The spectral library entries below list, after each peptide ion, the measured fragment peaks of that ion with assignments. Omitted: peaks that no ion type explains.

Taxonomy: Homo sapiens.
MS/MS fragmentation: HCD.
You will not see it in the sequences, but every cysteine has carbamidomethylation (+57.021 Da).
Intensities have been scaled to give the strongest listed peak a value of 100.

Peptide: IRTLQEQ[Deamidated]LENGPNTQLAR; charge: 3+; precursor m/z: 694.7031
101.07	28	Q immonium
102.06	80	E immonium
175.12	54	y1
187.14	13	internal TL-28
197.13	14	internal TL-18
212.10	17	internal PN
215.14	19	internal TL
230.11	15	internal TQ
241.08	19	internal EQ[Deamidated]-18
243.13	15	internal Q[Deamidated]L
246.16	49	y2
259.09	13	internal EQ[Deamidated]
359.24	29	y3
391.71	16	y7-17(2+)
400.23	44	y7(2+)
428.74	14	y8(2+)
435.74	23	b7(2+)
484.32	14	b4
487.30	22	y4
588.35	27	y5
612.39	35	b5
685.36	14	y6-17
741.43	38	b6
799.44	62	y7
842.47	13	a7
856.46	59	y8
870.47	100	b7
953.49	20	y9-17
970.51	53	y9
983.56	27	b8
1082.52	26	y10-17
1099.55	24	y10
1112.60	32	b9
1226.64	17	b10
1283.65	18	b11
Confidence: 0.98

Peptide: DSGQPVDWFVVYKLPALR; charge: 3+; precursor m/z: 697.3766
120.08	9	F immonium
136.08	6	Y immonium
159.09	8	W immonium
169.13	24	internal PV-28
175.07	58	a2
175.12	15	y1
185.06	28	b2-18
186.09	28	internal GQ
197.13	14	internal PV
203.07	76	b2
242.08	48	b3-18
247.15	4	internal FV
260.09	7	b3
273.12	7	internal SGQ
274.12	8	internal DW-28
292.17	5	internal YK
302.11	19	internal DW
312.16	74	internal PVD
334.16	11	internal WF
370.14	14	b4-18
388.15	19	b4
433.22	8	internal WFV
439.27	7	y4-17
449.18	20	internal DWF
456.29	67	y4
498.24	23	internal PVDW
529.84	7	y9(2+)
548.25	16	internal VDWF
569.38	48	y5
603.38	13	y10(2+)
645.30	28	internal PVDWF
744.37	28	internal PVDWFV
753.93	29	y12(2+)
803.46	11	y13(2+)
851.99	100	y14(2+)
860.54	82	y7
959.60	89	y8
1058.67	65	y9
1205.74	40	y10
1391.82	10	y11
1506.85	10	y12
1507.85	10	y12 M+1
Confidence: 0.99

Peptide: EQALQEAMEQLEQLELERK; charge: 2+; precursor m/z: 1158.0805
101.07	16	Q immonium
102.06	13	a1
129.10	16	y1-18
147.11	20	y1
157.13	22	internal AL-28
185.13	22	internal AL
240.10	55	b2-18
241.08	11	b2-17
242.15	16	internal LQ
258.11	76	b2
303.21	44	y2
311.14	100	b3-18
313.19	19	internal QAL
329.15	100	b3
371.19	12	internal LQE
424.22	30	b4-18
432.26	15	y3
442.23	29	b4
545.34	45	y4
552.28	14	b5-18
553.27	14	b5-17
674.38	35	y5
681.32	26	b6-18
699.33	16	b6
752.36	15	b7-18
770.37	16	b7
787.47	23	y6
901.41	12	b8
915.53	37	y7
937.47	19	y15(2+)
994.02	16	y16(2+)
1029.54	28	y17(2+)
1044.57	50	y8
1149.08	62	precursor-18(2+)
1285.71	36	y10
1414.75	47	y11
1545.81	40	y12
1616.83	44	y13
1745.88	42	y14
1873.92	25	y15
Confidence: 0.99

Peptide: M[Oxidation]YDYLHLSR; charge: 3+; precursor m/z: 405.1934
110.07	47	H immonium
136.08	60	Y immonium
158.09	4	y1-17
175.12	20	y1
223.16	8	internal LH-28
245.12	6	y2-17
251.10	24	internal YD-28
251.15	18	internal LH
256.65	56	y4(2+)
262.15	31	y2
279.10	17	internal YD
283.11	9	a2
313.19	15	y5(2+)
357.23	5	y3-18
358.21	3	y3-17
362.14	6	b3-64
375.23	77	y3
383.86	19	precursor-64(3+)
384.20	21	precursor-64(3+) M+1
394.72	12	y6(2+)
414.21	4	internal YLH
452.24	13	y7(2+)
494.28	4	y4-18
495.27	6	y4-17
512.29	100	y4
525.20	8	b4-64
533.77	4	y8(2+)
608.36	3	y5-17
625.38	39	y5
638.28	8	b5-64
788.44	16	y6
903.47	10	y7
Confidence: 0.99

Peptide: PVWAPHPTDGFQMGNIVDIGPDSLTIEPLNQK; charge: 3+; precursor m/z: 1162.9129
101.07	8	Q immonium
120.08	14	F immonium
147.11	10	y1
159.09	17	W immonium
169.13	21	a2
197.13	21	b2
383.21	18	b3
389.21	14	y3
454.25	19	b4
582.32	8	y5-17
599.35	100	y5
667.32	13	b12(2+)
677.87	8	y12(2+)
678.37	9	y12(2+) M+1
688.36	15	b6
706.37	7	y13(2+)
710.38	16	y6-18
728.40	39	y6
761.35	10	b14(2+)
809.86	9	b15-17(2+)
818.37	57	b15(2+)
841.48	14	y7
874.92	37	b16(2+)
924.46	11	b17(2+)
942.53	32	y8
973.45	10	b18-17(2+)
981.96	44	b18(2+)
1001.48	9	b9
1055.60	7	y9
1142.64	11	y10
1205.57	8	b11
1333.64	12	b12
1334.64	13	b12 M+1
1354.72	37	y12
1411.74	71	y13
1464.68	8	b13
1465.70	13	b13 M+1
1524.83	12	y14
1635.75	8	b15
1639.85	22	y15
1738.92	12	y16
1748.83	9	b16
Confidence: 0.99